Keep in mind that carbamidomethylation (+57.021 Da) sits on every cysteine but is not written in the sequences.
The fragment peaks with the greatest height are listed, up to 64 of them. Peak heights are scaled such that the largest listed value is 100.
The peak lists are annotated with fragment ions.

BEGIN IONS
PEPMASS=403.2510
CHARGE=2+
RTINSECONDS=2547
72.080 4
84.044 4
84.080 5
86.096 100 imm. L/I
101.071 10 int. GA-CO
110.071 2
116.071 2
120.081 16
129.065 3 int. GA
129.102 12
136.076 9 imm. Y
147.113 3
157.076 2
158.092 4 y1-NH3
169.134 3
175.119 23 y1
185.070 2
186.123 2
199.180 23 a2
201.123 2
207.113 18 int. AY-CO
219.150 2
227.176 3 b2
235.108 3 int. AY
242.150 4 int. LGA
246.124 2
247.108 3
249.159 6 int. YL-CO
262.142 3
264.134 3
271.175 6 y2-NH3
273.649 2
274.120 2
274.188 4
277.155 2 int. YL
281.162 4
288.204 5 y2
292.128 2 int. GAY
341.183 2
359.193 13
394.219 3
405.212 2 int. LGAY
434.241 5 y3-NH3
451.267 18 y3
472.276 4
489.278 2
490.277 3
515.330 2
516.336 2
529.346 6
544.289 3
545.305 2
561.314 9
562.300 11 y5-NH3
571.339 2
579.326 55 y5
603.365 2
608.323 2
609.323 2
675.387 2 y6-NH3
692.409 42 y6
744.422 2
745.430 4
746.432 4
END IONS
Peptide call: LLGAYLR [95%]
Molecular formula: C38H64N10O9; Calculated monoisotopic mass: 804.4858 Da; Precursor mass error: +2.1 ppm; Intensity explained: 70%; Protein's organism: Toxoplasma gondii; Residues whose order the peaks leave open: G3-A4

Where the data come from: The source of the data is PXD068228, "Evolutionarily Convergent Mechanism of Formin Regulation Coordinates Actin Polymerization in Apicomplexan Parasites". The sample was sourced from Toxoplasma gondii ME49. Experimental condition: strain: ME49; extract: in-gel tryptic digest. Protease used: trypsin. Instrument used: Orbitrap Eclipse.